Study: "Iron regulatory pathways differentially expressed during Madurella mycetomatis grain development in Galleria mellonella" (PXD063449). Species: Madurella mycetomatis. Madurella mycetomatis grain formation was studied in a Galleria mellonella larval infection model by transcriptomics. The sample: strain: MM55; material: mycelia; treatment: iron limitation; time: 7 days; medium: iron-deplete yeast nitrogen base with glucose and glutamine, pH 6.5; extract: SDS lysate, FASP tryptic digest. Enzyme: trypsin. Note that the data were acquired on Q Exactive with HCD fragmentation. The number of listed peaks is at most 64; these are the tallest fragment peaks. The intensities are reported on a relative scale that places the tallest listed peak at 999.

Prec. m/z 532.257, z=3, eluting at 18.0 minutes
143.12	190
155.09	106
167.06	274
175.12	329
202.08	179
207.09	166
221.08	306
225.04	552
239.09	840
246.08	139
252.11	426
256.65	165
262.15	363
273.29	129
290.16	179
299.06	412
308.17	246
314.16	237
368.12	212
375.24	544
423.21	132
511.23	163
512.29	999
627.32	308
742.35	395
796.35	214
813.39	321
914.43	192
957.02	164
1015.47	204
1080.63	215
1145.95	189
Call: AVHNSATTADDHLSR, near certain, 99%
Modified residues: none; Chemical formula: C64H103N23O25; Share of listed intensity explained: 60%; Cleavages seen: 10 of 14; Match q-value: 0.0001; Protein: HECT-type E3 ubiquitin transferase (MMYC01_200089, A0A150ATJ7)
Peak assignments: a2 (143.12), y1 (175.12), int NS (202.08), int HN (252.11), y4++ (256.65), y2 (262.15), b3-H2O (290.16), b3 (308.17), y5++ (314.16), int DDH (368.12), y3 (375.24), y4 (512.29), y5 (627.32), y6 (742.35), y7-NH3 (796.35), y7 (813.39), y8 (914.43), y9 (1015.47)